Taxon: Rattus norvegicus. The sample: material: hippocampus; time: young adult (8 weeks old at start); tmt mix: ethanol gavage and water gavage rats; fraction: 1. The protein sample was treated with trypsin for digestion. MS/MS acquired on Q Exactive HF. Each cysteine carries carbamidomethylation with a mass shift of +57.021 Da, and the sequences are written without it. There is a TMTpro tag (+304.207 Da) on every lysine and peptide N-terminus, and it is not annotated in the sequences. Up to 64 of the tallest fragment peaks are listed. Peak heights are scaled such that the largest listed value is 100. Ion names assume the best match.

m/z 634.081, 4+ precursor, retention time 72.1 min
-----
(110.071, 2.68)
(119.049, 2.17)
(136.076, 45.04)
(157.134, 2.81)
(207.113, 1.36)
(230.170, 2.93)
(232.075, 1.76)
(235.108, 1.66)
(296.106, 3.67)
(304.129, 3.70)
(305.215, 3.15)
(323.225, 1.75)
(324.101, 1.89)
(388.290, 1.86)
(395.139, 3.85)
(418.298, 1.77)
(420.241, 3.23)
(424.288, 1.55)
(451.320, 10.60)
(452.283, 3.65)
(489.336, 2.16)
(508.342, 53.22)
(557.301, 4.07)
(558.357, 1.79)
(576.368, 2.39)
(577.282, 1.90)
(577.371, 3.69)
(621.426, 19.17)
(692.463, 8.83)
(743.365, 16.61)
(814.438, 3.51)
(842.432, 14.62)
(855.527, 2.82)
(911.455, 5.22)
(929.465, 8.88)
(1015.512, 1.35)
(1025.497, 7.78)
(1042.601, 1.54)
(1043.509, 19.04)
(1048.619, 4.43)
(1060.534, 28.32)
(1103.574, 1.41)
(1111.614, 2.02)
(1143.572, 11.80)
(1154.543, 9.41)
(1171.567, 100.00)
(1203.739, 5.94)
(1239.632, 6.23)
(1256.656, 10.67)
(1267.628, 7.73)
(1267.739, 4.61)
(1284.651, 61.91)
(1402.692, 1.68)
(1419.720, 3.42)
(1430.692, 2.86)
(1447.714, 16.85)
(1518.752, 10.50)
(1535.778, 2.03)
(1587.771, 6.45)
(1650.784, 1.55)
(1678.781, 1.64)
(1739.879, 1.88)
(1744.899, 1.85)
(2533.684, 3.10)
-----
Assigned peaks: 110.071 [H immonium] | 136.076 [Y immonium] | 207.113 [YA-CO internal] | 232.075 [AC internal] | 235.108 [YA internal] | 296.106 [CY-CO internal] | 305.215 [cleaved tag] | 324.101 [CY internal] | 395.139 [YAC internal] | 420.241 [b1] | 451.320 [y1] | 508.342 [y2] | 557.301 [b2] | 577.282 [b8-H2O 2+] | 621.426 [y3] | 692.463 [y4] | 743.365 [b4] | 814.438 [a5] | 842.432 [b5] | 855.527 [y5] | 911.455 [b6-H2O] | 929.465 [b6] | 1015.512 [a7] | 1025.497 [b7-H2O] | 1043.509 [b7] | 1143.572 [a8] | 1154.543 [b8-NH3] | 1171.567 [b8] | 1256.656 [a9] | 1267.628 [b9-NH3] | 1284.651 [b9] | 1419.720 [a10] | 1430.692 [b10-NH3] | 1447.714 [b10] | 1518.752 [b11] | 1650.784 [a12] | 1678.781 [b12]
Candidate peptides: {"DHADVSNQLYACYAIGK": "99%"}
Intensity explained: 82% | Observed mass: 2532.295 Da